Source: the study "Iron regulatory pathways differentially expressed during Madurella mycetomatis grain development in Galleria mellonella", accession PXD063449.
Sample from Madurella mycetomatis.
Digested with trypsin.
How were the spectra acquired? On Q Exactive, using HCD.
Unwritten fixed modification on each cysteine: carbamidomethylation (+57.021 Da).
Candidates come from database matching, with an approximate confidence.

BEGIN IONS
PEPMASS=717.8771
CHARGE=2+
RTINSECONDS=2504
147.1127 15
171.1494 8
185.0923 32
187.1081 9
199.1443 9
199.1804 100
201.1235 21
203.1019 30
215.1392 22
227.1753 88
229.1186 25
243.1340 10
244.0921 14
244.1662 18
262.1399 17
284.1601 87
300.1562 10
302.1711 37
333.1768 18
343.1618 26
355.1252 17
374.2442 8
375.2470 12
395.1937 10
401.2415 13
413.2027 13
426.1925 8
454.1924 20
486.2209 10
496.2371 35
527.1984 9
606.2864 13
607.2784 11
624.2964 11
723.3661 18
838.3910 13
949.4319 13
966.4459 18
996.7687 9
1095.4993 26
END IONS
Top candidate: ILLEQDVQYADK (99%)
Mods: none; Molecular formula: C64H103N15O22; Share of listed intensity explained: 54%; Backbone bonds with an ion: 10 of 11; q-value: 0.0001
Assigned peaks:
ion	m/z
y1	147.1127
a2	199.1804
int. LE-CO	215.1392
b2	227.1753
int. LE	243.1340
int. QD	244.0921
y2	262.1399
y3	333.1768
int. QDV	343.1618
int. LEQD	486.2209
y4	496.2371
y5-H2O	606.2864
y5-NH3	607.2784
y5	624.2964
y6	723.3661
y7	838.3910
y8-NH3	949.4319
y8	966.4459
y9	1095.4993